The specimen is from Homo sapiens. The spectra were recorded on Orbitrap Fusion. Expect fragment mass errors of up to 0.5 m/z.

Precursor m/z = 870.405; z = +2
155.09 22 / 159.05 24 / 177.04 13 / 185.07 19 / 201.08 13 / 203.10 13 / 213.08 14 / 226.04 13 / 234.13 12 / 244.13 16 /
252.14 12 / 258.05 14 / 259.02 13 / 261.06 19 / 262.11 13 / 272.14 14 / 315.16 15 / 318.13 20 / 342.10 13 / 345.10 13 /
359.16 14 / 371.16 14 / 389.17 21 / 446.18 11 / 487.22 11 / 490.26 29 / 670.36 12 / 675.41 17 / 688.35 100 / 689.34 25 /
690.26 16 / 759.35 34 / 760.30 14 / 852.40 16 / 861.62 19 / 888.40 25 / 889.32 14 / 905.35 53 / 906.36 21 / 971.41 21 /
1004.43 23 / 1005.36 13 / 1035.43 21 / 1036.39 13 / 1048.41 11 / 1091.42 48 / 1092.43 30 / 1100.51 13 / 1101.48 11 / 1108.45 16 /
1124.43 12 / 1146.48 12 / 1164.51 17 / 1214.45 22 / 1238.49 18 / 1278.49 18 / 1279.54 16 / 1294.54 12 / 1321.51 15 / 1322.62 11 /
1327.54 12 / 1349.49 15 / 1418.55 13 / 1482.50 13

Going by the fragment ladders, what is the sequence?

Precursor record: m/z 870.405 | charge 2+ | neutral mass 1738.795 Da.

The y ions, taken from the C-terminus, build up from water plus a proton (19.018):
y ion 155.09: +136.07 = unidentified residues
y ion 318.13: +163.04 = Y
y ion 389.17: +71.04 = A
y ion 490.26: +101.09 = T
y ion 688.35: +198.09 = a gap (could be P + T, or V + V, in either order)
y ion 759.35: +71.00 = A
y ion 888.40: +129.05 = E
y ion 1035.43: +147.03 = possibly F, or M(+15.99)
y ion 1164.51: +129.08 = E
y ion 1278.49: +113.98 = N
y ion 1482.50: +204.01 = a gap (could be F + G, or G + M(+15.99), in either order)
Final y -> MH+: 257.30 = a gap (could be A + W, or C(+57.02) + P, or E + K/Q, or R + T, in either order)

From a start of one proton (1.007), the b ions read from the N-terminal end:
b2 159.05: +158.04 = a gap (could be A + S, or G + T, in either order)
b3 258.05: +99.00 = V
b4 315.16: +57.11 = G
b ion 852.40: +537.24 = unidentified residues

The complement of y 1278.49 lies 147.16 from b 315.16: F

Sequence with mass gaps: (158.04 Da)VGFNE(147.03 Da)EA(198.09 Da)TAY(136.07 Da).

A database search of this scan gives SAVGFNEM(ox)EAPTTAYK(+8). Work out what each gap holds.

158.04 = SA (calculated 158.069)
147.03 = M(ox) (calculated 147.035)
198.09 = PT (calculated 198.100)
136.07 = K(+8) (calculated 136.109)
Whole peptide: calculated 1738.796 Da, measured 1738.795.

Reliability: almost certain, 99%
Fragment assignments:
m/z 155.09: y1
m/z 159.05: b2
m/z 258.05: b3
m/z 315.16: b4
m/z 318.13: y2
m/z 371.16: y3-H2O
m/z 389.17: y3
m/z 490.26: y4
m/z 688.35: y6
m/z 689.34: y6 iso1
m/z 759.35: y7
m/z 760.30: y7 iso1
m/z 852.40: b8
m/z 861.62: parent-H2O^2
m/z 888.40: y8
m/z 889.32: y8 iso1
m/z 1035.43: y9
m/z 1036.39: y9 iso1
m/z 1146.48: y10-H2O
m/z 1164.51: y10
m/z 1278.49: y11
m/z 1279.54: y11 iso1
m/z 1482.50: y13